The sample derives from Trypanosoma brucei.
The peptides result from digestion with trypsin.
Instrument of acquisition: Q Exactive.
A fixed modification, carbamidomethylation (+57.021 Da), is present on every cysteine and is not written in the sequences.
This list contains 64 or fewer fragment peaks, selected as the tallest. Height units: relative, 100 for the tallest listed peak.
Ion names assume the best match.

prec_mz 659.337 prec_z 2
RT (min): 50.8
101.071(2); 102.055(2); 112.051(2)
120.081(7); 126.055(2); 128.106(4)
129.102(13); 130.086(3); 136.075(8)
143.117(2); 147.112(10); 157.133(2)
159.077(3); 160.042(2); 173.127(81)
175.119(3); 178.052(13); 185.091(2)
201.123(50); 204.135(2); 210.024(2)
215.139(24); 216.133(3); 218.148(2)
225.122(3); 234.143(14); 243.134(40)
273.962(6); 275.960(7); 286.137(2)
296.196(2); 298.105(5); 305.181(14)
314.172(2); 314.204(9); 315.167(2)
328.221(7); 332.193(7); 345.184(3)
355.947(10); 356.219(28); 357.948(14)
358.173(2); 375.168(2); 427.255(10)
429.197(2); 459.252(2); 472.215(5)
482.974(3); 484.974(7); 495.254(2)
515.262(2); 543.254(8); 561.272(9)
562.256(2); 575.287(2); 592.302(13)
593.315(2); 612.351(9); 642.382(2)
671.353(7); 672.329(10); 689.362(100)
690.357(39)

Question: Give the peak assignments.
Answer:
147.112 y1 +K
218.148 y2 +A
332.193 y3 +N
495.254 y4 +Y
592.302 y5 +P
689.362 y6 +P
345.184 y6²⁺
201.123 b2 +SI
314.204 b3 +L
129.102 y1-H2O
130.086 y1-NH3
315.167 y3-NH3
575.287 y5-NH3
672.329 y6-NH3
296.196 b3-H2O
173.127 a2
215.139 internal LE-CO
225.122 internal LE-H2O
243.134 internal LE
314.172 internal LEA
358.173 internal PPY
427.255 internal ILEA
429.197 internal LEAD
472.215 internal PPYN
543.254 internal PPYNA
102.055 Imm-E
136.075 Imm-Y

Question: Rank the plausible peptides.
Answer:
1. SILEADPPYNAK - 99%

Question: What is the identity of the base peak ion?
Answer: That peak, m/z 689.362, is y6: the last 6 residues (PPYNAK), charge 1+.

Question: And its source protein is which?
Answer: Cytosolic nonspecific dipeptidase, putative (Tb10.389.1480, Q389B7), residues 355 to 366.